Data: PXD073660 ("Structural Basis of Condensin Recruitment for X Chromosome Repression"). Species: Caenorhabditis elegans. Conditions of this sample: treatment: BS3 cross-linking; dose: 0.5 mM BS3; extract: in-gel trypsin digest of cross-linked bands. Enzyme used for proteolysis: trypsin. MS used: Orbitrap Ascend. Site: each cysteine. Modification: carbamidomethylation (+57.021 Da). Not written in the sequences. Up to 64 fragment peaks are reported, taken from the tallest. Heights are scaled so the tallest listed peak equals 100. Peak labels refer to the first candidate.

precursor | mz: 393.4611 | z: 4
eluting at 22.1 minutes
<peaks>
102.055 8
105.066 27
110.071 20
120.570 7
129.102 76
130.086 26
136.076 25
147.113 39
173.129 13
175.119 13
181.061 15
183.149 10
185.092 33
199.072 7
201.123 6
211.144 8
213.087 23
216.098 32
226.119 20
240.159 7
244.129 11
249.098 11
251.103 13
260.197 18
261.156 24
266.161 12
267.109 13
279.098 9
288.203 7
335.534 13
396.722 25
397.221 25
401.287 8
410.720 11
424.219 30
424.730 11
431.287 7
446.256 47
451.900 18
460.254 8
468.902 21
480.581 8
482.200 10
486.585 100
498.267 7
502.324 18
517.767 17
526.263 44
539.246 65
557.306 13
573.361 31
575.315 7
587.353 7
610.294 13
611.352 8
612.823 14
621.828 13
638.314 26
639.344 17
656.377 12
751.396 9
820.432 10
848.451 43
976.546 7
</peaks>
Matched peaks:
m/z 147.113: y1
m/z 261.156: y2
m/z 424.219: y3
m/z 539.246: y4
m/z 638.314: y5
m/z 751.396: y6
m/z 848.451: y7
m/z 424.730: y7²⁺
m/z 976.546: y8
m/z 557.306: y9²⁺
m/z 621.828: y10²⁺
m/z 486.585: y12³⁺
m/z 201.123: b2
m/z 820.432: b7
m/z 410.720: b7²⁺
m/z 129.102: y1-H2O
m/z 130.086: y1-NH3
m/z 244.129: y2-NH3
m/z 612.823: y10-H2O²⁺
m/z 173.129: a2
m/z 183.149: internal PL-CO
m/z 211.144: internal PL
m/z 216.098: internal SQ
m/z 249.098: internal EH-H2O
m/z 251.103: internal DY-CO
m/z 266.161: internal HK
m/z 267.109: internal EH
m/z 279.098: internal DY
m/z 482.200: internal SQEH
m/z 102.055: imm(E)
m/z 110.071: imm(H)
m/z 136.076: imm(Y)
Sequence: LSQEHKPLVDYNK
How sure: firm, 99%
Molecular formula: C70H111N19O22; Precursor mass error: +0.1 ppm; Share of listed intensity explained: 57%; Protein: Zinc finger protein sdc-3 (sdc-3, P34706); Species: Caenorhabditis elegans